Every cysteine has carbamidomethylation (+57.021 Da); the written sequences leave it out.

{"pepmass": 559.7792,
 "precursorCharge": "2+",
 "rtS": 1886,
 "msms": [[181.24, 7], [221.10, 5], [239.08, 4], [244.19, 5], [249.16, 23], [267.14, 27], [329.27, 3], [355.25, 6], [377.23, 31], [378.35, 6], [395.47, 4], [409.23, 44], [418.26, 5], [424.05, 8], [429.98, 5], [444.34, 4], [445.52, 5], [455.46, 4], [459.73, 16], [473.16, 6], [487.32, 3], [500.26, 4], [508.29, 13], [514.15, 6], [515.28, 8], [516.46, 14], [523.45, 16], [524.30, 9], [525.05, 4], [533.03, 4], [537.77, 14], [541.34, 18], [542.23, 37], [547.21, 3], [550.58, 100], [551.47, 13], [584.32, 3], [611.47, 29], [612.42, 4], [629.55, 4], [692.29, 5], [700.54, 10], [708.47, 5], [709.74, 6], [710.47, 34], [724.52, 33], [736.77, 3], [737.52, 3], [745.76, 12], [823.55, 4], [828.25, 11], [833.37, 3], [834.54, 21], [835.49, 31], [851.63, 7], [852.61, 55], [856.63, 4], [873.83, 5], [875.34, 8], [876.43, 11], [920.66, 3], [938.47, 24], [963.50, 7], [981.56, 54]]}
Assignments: 181.24: y1 +R[+6.0201]; 409.23: y3 +LD; 611.47: y5 +SD; 724.52: y6 +I; 852.61: y7 +Q; 981.56: y8 +E; 267.14: b2 +HE; 508.29: b4 +QI; 710.47: b6 +SD; 823.55: b7 +L; 938.47: b8 +D; 834.54: y7-H2O; 963.50: y8-H2O; 249.16: b2-H2O; 377.23: b3-H2O; 692.29: b6-H2O; 239.08: a2; 550.58: prec-H2O++; 612.42: y5 isotope
Peptide candidates:
#1 HEQISDLDR[+6.0201]	99%
Elemental formula: C39[13C]6H73N15O18 | From protein: Tripeptidyl-peptidase 2 (Tpp2, Q64514) | Organism: Mus musculus | Precursor neutral mass: 1117.544 Da | Residues whose order the peaks leave open: S5-D6

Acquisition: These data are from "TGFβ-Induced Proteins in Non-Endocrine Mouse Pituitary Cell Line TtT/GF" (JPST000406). This one is from Mus musculus. The study asks which proteins are induced by TGFβ in the mouse pituitary cell line TtT/GF, which has folliculostellate and pericyte-like properties. SILAC was used: vehicle-treated cells in light medium were mixed with heavy-labelled cells treated with TGFβ or with the TGFβ receptor I inhibitor SB431542, in three experiments, with fractionated samples measured twice. Sample conditions: strain: TtT/GF; material: cultured cells; silac mix: vehicle (light) and TGFβ (heavy); fraction: fraction 4. Enzyme: trypsin. The instrument used was LTQ Orbitrap. Expect fragment mass errors of up to 0.5 m/z.